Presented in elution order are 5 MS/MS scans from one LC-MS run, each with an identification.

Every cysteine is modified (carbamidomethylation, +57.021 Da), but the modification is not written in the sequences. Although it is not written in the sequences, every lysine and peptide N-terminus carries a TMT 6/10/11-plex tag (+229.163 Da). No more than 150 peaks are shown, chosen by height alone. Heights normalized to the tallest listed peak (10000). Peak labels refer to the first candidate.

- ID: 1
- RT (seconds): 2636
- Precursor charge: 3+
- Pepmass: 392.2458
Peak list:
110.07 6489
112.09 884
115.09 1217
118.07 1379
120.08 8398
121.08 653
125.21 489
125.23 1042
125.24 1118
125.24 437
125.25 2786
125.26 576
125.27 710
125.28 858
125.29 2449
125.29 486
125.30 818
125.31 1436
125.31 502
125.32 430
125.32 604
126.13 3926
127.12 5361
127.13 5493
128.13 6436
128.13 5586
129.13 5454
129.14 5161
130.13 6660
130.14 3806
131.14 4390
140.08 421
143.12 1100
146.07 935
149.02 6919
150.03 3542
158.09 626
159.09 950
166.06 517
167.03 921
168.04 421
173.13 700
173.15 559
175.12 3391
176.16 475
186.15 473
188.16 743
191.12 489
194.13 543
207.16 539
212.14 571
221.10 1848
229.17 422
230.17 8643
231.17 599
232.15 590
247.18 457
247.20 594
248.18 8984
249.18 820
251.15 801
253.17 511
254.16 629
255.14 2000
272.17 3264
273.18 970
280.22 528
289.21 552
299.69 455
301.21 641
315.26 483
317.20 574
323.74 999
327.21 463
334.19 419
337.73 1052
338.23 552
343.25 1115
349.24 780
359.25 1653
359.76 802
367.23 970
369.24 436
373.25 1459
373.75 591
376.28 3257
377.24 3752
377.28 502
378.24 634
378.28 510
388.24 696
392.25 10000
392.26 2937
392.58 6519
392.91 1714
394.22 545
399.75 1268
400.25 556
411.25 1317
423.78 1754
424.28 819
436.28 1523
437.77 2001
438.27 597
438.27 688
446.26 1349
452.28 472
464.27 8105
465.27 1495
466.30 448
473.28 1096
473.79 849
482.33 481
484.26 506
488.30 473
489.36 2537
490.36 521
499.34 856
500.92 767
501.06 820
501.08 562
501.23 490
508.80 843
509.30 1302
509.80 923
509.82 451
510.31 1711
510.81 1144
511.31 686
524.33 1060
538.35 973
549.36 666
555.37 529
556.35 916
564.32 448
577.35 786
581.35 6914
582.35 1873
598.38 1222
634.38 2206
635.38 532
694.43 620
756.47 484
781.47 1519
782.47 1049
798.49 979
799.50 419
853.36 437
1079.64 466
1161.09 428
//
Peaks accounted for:
ion	m/z
y1	175.12
y2	272.17
y5	598.38
y5 2+	299.69
y7	798.49
y7 2+	399.75
b1	377.24
b2	464.27
b3	577.35
b4	634.38
b6 2+	452.28
y1-NH3	158.09
y2-H2O	254.16
y2-NH3	255.14
y3-NH3	411.25
y4-NH3	524.33
y5-NH3	581.35
y6-NH3	694.43
y7-NH3	781.47
b2-H2O	446.26
a1	349.24
a2	436.28
a3	549.36
precursor 3+	392.25
internal-GLR	327.21
imm(R-NH3)	112.09
imm(F)	120.08
tag ion	230.17
reporter ion	126.13
reporter ion	127.12
reporter ion	127.13
reporter ion	128.13
reporter ion	128.13
reporter ion	129.13
reporter ion	129.14
reporter ion	130.13
reporter ion	130.14
reporter ion	131.14
imm(F) isotope	121.08
tag ion isotope	231.17
y2 isotope	273.18
b1 isotope	378.24
precursor 3+ isotope	392.58
precursor 3+ 2nd isotope	392.91
y7 2+ isotope	400.25
b2 isotope	465.27
y5-NH3 isotope	582.35
b4 isotope	635.38
y7-NH3 isotope	782.47
y7 isotope	799.50
Hits:
1. FSIGLRPR - very high
Modified residues: only the fixed ones; Taxon: Gadus morhua

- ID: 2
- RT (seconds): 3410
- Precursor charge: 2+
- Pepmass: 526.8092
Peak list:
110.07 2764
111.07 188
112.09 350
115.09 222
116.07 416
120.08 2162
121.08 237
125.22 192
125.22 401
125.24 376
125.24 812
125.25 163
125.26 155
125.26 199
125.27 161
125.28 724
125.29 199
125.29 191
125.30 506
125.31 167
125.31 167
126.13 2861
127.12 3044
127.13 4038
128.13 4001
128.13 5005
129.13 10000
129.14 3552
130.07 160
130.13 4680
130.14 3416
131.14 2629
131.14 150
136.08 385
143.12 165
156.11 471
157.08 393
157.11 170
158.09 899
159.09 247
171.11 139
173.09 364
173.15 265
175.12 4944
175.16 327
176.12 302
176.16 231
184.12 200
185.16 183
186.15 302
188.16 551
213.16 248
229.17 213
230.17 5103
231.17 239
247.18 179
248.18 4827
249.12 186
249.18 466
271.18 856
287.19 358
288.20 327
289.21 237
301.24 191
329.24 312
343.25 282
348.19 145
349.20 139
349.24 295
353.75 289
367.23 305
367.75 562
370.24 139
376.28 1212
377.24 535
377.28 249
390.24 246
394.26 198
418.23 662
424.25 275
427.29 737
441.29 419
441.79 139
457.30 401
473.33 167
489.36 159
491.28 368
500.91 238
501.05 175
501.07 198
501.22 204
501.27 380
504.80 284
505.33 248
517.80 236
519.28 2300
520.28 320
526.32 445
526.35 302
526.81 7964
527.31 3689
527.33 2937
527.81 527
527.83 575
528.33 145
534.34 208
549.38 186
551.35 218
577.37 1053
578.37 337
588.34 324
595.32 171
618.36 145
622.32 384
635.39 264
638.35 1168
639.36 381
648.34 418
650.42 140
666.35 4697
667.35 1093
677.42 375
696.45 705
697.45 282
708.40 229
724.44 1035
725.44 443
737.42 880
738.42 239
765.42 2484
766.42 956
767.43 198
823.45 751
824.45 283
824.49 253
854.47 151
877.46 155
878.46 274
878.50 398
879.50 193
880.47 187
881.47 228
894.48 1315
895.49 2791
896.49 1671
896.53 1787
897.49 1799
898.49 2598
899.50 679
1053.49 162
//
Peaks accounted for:
ion	m/z
y1	175.12
y2	288.20
y4	534.34
y5	635.39
b1	287.19
b2	418.23
b3	519.28
b4	666.35
b5	765.42
b6	878.50
y1-H2O	157.11
y1-NH3	158.09
y2-NH3	271.18
y3-NH3	370.24
y5-NH3	618.36
b3-H2O	501.27
b4-H2O	648.34
a2	390.24
a3	491.28
a4	638.35
a5	737.42
precursor-H2O 2+	517.80
precursor 2+	526.81
internal-TFV	348.19
imm(R-NH3)	112.09
imm(F)	120.08
tag ion	230.17
reporter ion	126.13
reporter ion	127.12
reporter ion	127.13
reporter ion	128.13
reporter ion	128.13
reporter ion	129.13
reporter ion	129.14
reporter ion	130.13
reporter ion	130.14
reporter ion	131.14
reporter ion	131.14
imm(F) isotope	121.08
y1 isotope	176.12
tag ion isotope	231.17
b3 isotope	520.28
precursor 2+ isotope	527.31
precursor 2+ 2nd isotope	527.81
a4 isotope	639.36
b4 isotope	667.35
a5 isotope	738.42
b5 isotope	766.42
b5 2nd isotope	767.43
b6 isotope	879.50
Hits:
1. GMTFVLR - very high
Modified residues: only the fixed ones; Taxon: Gadus morhua

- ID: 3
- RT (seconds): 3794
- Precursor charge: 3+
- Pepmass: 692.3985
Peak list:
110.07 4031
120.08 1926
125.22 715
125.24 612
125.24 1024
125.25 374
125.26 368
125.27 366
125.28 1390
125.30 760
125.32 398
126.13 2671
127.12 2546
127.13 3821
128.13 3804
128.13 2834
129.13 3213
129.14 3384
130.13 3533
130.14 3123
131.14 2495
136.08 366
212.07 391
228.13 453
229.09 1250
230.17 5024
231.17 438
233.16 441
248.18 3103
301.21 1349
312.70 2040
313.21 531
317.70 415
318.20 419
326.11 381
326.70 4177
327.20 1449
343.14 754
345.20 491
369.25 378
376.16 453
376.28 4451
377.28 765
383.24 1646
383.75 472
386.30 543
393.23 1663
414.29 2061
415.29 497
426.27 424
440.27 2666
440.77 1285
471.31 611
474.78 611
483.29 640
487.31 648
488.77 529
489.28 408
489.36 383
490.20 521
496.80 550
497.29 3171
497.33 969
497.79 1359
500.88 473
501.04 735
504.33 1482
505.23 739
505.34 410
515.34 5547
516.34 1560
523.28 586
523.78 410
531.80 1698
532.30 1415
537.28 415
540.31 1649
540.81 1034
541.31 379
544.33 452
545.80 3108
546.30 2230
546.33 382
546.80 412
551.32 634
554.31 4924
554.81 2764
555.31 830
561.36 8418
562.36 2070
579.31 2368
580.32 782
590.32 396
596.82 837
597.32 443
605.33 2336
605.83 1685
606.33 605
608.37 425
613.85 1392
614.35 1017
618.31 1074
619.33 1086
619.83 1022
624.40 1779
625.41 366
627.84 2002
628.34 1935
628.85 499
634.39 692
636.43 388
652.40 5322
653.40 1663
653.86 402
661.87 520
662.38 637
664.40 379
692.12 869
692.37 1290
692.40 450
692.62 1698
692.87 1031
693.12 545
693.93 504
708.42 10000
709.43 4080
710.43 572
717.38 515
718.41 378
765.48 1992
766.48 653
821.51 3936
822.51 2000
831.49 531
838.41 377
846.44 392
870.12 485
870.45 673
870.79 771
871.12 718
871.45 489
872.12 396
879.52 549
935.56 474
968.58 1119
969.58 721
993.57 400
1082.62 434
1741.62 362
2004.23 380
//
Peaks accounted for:
ion	m/z
y1	376.28
y2	504.33
y3	561.36
y4	708.42
y5	821.51
y6	968.58
y7	1082.62
b1	301.21
b2	414.29
b3	515.34
b4	652.40
b4 2+	326.70
b5	765.48
b5 2+	383.24
b6	879.52
b6 2+	440.27
b7	993.57
b7 2+	497.29
b8 2+	554.31
b9 2+	627.84
y2-NH3	487.31
y3-NH3	544.33
y8-NH3 2+	590.32
b3-H2O	497.33
b4-H2O	634.39
b4-H2O 2+	317.70
b7-NH3 2+	488.77
b8-NH3 2+	545.80
b9-NH3 2+	619.33
a2	386.30
a4	624.40
precursor 3+	692.40
internal-LN	228.13
internal-NN	229.09
internal-NNN	343.14
internal-NNF	376.16
internal-NNNF	490.20
imm(H)	110.07
imm(F)	120.08
tag ion	230.17
reporter ion	126.13
reporter ion	127.12
reporter ion	127.13
reporter ion	128.13
reporter ion	128.13
reporter ion	129.13
reporter ion	129.14
reporter ion	130.13
reporter ion	130.14
reporter ion	131.14
tag ion isotope	231.17
b4 2+ isotope	327.20
y1 isotope	377.28
b5 2+ isotope	383.75
b2 isotope	415.29
b6 2+ isotope	440.77
b7-NH3 2+ isotope	489.28
b7 2+ isotope	497.79
y2 isotope	505.34
b3 isotope	516.34
b8-NH3 2+ isotope	546.30
b8-NH3 2+ 2nd isotope	546.80
b8 2+ isotope	554.81
b8 2+ 2nd isotope	555.31
y3 isotope	562.36
b9-NH3 2+ isotope	619.83
a4 isotope	625.41
b9 2+ isotope	628.34
b9 2+ 2nd isotope	628.85
b4 isotope	653.40
y4 isotope	709.43
y4 2nd isotope	710.43
b5 isotope	766.48
y5 isotope	822.51
y6 isotope	969.58
Hits:
1. AITHLNNNFLFGQK - very high
Modified residues: only the fixed ones

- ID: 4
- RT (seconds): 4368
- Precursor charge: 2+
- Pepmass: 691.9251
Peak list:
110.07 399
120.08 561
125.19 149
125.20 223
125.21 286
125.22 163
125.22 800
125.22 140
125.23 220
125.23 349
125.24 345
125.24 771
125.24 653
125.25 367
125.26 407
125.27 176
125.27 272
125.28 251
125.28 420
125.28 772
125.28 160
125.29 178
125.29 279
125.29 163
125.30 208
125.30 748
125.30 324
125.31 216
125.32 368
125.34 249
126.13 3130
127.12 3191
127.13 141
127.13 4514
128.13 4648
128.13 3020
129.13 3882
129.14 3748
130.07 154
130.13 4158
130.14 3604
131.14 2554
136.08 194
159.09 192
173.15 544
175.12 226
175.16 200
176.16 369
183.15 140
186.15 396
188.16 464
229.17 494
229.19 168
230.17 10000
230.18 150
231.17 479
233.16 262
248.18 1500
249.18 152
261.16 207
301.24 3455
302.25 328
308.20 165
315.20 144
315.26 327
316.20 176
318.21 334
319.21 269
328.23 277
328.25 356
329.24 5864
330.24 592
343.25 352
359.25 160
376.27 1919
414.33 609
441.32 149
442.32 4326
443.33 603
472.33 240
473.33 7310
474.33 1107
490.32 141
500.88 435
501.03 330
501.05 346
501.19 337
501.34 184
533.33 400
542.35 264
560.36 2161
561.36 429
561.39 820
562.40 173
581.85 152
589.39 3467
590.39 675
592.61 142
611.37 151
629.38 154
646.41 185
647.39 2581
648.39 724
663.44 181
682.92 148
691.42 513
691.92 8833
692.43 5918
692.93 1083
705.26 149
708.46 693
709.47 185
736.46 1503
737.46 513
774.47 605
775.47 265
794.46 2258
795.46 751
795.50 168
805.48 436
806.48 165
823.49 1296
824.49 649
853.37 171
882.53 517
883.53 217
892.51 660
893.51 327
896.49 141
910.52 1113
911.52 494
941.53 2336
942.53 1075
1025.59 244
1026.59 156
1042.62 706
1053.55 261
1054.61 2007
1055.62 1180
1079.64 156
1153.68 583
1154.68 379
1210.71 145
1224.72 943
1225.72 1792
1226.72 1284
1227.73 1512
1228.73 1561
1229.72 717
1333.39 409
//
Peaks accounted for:
ion	m/z
y1	376.27
y2	473.33
y3	560.36
y4	647.39
y5	794.46
y6	941.53
y7	1054.61
b1	329.24
b2	442.32
b3	589.39
b4	736.46
b5	823.49
b6	910.52
y1-NH3	359.25
y3-H2O	542.35
y4-H2O	629.38
b5-H2O	805.48
b6-H2O	892.51
a1	301.24
a2	414.33
a3	561.39
a4	708.46
a5	795.50
a6	882.53
precursor-H2O 2+	682.92
precursor 2+	691.92
internal-LF-CO	233.16
internal-LF	261.16
imm(F)	120.08
tag ion	230.17
reporter ion	126.13
reporter ion	127.12
reporter ion	127.13
reporter ion	127.13
reporter ion	128.13
reporter ion	128.13
reporter ion	129.13
reporter ion	129.14
reporter ion	130.13
reporter ion	130.14
reporter ion	131.14
tag ion isotope	231.17
a1 isotope	302.25
b1 isotope	330.24
b2 isotope	443.33
y2 isotope	474.33
y3 isotope	561.36
a3 isotope	562.40
b3 isotope	590.39
y4 isotope	648.39
precursor 2+ isotope	692.43
precursor 2+ 2nd isotope	692.93
a4 isotope	709.47
b4 isotope	737.46
y5 isotope	795.46
b5-H2O isotope	806.48
b5 isotope	824.49
a6 isotope	883.53
b6-H2O isotope	893.51
b6 isotope	911.52
y6 isotope	942.53
y7 isotope	1055.62
Hits:
1. VLFFSSPK - very high
Modified residues: only the fixed ones

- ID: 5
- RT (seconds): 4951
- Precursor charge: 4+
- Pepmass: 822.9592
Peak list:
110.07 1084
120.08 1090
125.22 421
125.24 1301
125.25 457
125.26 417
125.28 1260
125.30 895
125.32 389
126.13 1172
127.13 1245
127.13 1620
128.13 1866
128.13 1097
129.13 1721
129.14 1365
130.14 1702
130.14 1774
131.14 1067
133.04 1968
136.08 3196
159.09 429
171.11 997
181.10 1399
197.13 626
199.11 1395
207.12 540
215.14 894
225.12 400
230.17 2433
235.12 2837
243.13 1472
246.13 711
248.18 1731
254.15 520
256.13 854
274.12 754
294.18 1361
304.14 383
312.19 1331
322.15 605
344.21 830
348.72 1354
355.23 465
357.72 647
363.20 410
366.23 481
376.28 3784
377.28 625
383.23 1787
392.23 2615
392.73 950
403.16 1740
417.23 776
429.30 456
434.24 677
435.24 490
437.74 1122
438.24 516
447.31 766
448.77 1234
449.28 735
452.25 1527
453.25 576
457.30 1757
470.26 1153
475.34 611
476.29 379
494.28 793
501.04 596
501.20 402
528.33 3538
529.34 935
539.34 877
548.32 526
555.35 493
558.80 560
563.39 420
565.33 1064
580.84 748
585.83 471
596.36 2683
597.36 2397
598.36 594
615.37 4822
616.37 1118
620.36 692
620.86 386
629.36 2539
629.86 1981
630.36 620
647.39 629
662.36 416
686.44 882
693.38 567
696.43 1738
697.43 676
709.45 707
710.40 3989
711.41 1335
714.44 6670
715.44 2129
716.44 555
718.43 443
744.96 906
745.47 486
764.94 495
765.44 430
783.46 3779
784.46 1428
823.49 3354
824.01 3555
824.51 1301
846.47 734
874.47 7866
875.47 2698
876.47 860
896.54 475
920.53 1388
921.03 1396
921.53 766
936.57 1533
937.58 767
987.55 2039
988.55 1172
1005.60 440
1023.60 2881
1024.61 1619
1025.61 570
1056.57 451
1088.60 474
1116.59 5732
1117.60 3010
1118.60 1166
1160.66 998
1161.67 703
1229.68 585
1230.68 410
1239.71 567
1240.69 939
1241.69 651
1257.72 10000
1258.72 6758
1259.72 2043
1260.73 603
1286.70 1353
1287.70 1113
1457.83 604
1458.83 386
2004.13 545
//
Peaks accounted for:
ion	m/z
y1	376.28
y2	539.34
y3	596.36
y4	710.40
y6	936.57
y7	1023.60
y8	1160.66
y8 2+	580.84
y9	1257.72
y9 2+	629.36
y11	1457.83
y12 2+	764.94
y15 2+	920.53
b1	344.21
b2	457.30
b3	528.33
b4	615.37
b5	714.44
b6	874.47
b7	987.55
b8	1116.59
b9	1229.68
b10	1286.70
y4-NH3	693.38
y7-H2O	1005.60
y9-H2O	1239.71
y9-NH3	1240.69
y9-H2O 2+	620.36
b4-H2O	597.36
b5-H2O	696.43
a2	429.30
a5	686.44
a6	846.47
a8	1088.60
internal-IG	171.11
internal-PT-H2O	181.10
internal-TL-H2O	197.13
internal-PT	199.11
internal-PH-CO	207.12
internal-TL	215.14
internal-LE-H2O	225.12
internal-PH	235.12
internal-LE	243.13
internal-CL-CO	246.13
internal-CL	274.12
internal-PTL-H2O	294.18
internal-PHS-H2O	304.14
internal-PTL	312.19
internal-PHS	322.15
internal-PTLA	383.23
internal-CLE	403.16
internal-SIPH	435.24
internal-PTLAS	470.26
internal-PHSII	548.32
internal-PHSIIN	662.36
imm(H)	110.07
imm(C(cam))	133.04
imm(Y)	136.08
tag ion	230.17
reporter ion	126.13
reporter ion	127.13
reporter ion	127.13
reporter ion	128.13
reporter ion	128.13
reporter ion	129.13
reporter ion	129.14
reporter ion	130.14
reporter ion	130.14
reporter ion	131.14
y1 isotope	377.28
b3 isotope	529.34
b4-H2O isotope	598.36
b4 isotope	616.37
y9-H2O 2+ isotope	620.86
y9 2+ isotope	629.86
y9 2+ 2nd isotope	630.36
b5-H2O isotope	697.43
y4 isotope	711.41
b5 isotope	715.44
b5 2nd isotope	716.44
y12 2+ isotope	765.44
b6 isotope	875.47
b6 2nd isotope	876.47
y15 2+ isotope	921.03
y15 2+ 2nd isotope	921.53
y6 isotope	937.58
b7 isotope	988.55
y7 isotope	1024.61
y7 2nd isotope	1025.61
b8 isotope	1117.60
b8 2nd isotope	1118.60
y8 isotope	1161.67
b9 isotope	1230.68
y9-NH3 isotope	1241.69
y9 isotope	1258.72
y9 2nd isotope	1259.72
y9 3rd isotope	1260.73
b10 isotope	1287.70
y11 isotope	1458.83
Hits:
1. NIASVCLEIGYPTLASIPHSIINGYK - very high
Modified residues: only the fixed ones; Taxon: Gadus morhua

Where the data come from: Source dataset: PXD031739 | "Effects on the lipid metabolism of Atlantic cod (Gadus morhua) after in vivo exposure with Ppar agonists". The sample was sourced from Gadus morhua. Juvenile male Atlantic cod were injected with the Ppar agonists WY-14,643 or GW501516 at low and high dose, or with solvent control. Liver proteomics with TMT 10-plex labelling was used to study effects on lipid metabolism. Sample conditions: material: liver. Cleavage enzyme: trypsin. Run on Q Exactive, fragmented with HCD.